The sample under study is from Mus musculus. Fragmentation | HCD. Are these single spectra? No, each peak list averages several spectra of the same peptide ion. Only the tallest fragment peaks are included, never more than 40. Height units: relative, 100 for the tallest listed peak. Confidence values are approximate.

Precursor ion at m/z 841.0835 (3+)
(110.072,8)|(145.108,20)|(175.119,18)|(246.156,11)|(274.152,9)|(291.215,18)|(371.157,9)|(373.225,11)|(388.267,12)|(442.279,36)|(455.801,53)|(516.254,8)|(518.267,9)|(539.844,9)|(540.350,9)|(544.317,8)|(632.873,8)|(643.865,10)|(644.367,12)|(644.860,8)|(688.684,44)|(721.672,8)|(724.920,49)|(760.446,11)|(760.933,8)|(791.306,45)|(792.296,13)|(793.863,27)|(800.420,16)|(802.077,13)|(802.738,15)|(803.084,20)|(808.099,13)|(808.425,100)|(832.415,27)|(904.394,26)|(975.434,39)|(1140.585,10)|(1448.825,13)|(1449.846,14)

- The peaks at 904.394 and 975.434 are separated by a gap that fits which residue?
  It works out to 71.040, which fits alanine (A) (residue mass 71.037).

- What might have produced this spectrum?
  (itraq4)-EQNC(cam)DLAPSGEVS(ph)PVK(itraq4)PLGR [firm]

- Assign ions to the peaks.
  [(808.425, "parent-H3PO4^3+"), (455.801, "y7^2+"), (724.920, "y13-H3PO4^2+"), (791.306, "b5"), (975.434, "b7"), (442.279, "y4"), (904.394, "b6"), (145.108, "tag ion"), (175.119, "y1"), (800.420, "y14-H2O^2+"), (1449.846, "y13-H3PO4 isotope"), (792.296, "b5 isotope"), (1448.825, "y13-H3PO4"), (760.446, "y14-H3PO4^2+"), (246.156, "a1"), (274.152, "b1"), (540.350, "y9-H3PO4^2+ isotope"), (539.844, "y9-H3PO4^2+"), (371.157, "int. PSGE"), (632.873, "y11-H3PO4^2+"), (516.254, "b3")]

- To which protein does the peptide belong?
  Microprocessor complex subunit DGCR8 (Dgcr8, Q9EQM6), residues 365 to 384.

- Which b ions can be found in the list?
  b1, b3, b5, b6 and b7.

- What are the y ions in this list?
  y1, y4 and y7.

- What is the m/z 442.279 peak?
  m/z 442.279 is due to y4, that is, the last 4 residues (PLGR), charge 1+.